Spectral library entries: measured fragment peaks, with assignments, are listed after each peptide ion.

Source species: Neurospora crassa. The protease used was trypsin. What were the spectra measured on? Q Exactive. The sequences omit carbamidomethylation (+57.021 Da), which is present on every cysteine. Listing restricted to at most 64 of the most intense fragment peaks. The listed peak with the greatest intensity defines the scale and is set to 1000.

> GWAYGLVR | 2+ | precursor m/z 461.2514
m/z: 102.056 Int.: 65
m/z: 110.072 Int.: 213
m/z: 112.088 Int.: 58 "immonium R-NH3"
m/z: 115.087 Int.: 53
m/z: 116.071 Int.: 57
m/z: 120.081 Int.: 508
m/z: 129.066 Int.: 44
m/z: 129.103 Int.: 269
m/z: 130.066 Int.: 348
m/z: 130.087 Int.: 99
m/z: 132.081 Int.: 679
m/z: 136.076 Int.: 414 "immonium Y"
m/z: 142.098 Int.: 46
m/z: 143.118 Int.: 54 "internal-GL-CO"
m/z: 147.113 Int.: 181
m/z: 157.134 Int.: 45
m/z: 158.093 Int.: 167 "y1-NH3"
m/z: 159.092 Int.: 367 "immonium W"
m/z: 170.060 Int.: 88
m/z: 171.092 Int.: 83
m/z: 171.113 Int.: 52 "internal-GL"
m/z: 175.120 Int.: 687 "y1"
m/z: 184.074 Int.: 50
m/z: 185.165 Int.: 122
m/z: 186.088 Int.: 151
m/z: 187.087 Int.: 511
m/z: 198.088 Int.: 117
m/z: 199.088 Int.: 142
m/z: 199.181 Int.: 192
m/z: 207.113 Int.: 106 "internal-AY-CO"
m/z: 216.114 Int.: 753 "a2"
m/z: 217.083 Int.: 58
m/z: 227.176 Int.: 46
m/z: 233.164 Int.: 84
m/z: 235.106 Int.: 55 "internal-AY"
m/z: 240.135 Int.: 50
m/z: 244.109 Int.: 633 "b2"
m/z: 254.151 Int.: 84
m/z: 257.161 Int.: 163 "y2-NH3"
m/z: 258.145 Int.: 134
m/z: 272.161 Int.: 62
m/z: 274.188 Int.: 83 "y2"
m/z: 276.157 Int.: 101
m/z: 292.130 Int.: 178 "internal-AYG"
m/z: 310.177 Int.: 82
m/z: 315.135 Int.: 56
m/z: 316.166 Int.: 52
m/z: 334.178 Int.: 75 "internal-YGL"
m/z: 377.219 Int.: 90
m/z: 387.275 Int.: 65 "y3"
m/z: 405.210 Int.: 48
m/z: 427.268 Int.: 60 "y4-NH3"
m/z: 444.213 Int.: 94
m/z: 444.294 Int.: 398 "y4"
m/z: 528.277 Int.: 55
m/z: 547.281 Int.: 72
m/z: 573.303 Int.: 56
m/z: 581.330 Int.: 44
m/z: 607.358 Int.: 564 "y5"
m/z: 643.355 Int.: 51
m/z: 661.371 Int.: 58 "y6-NH3"
m/z: 678.395 Int.: 1000 "y6"
m/z: 694.420 Int.: 52
m/z: 703.365 Int.: 67
Match probability: 99%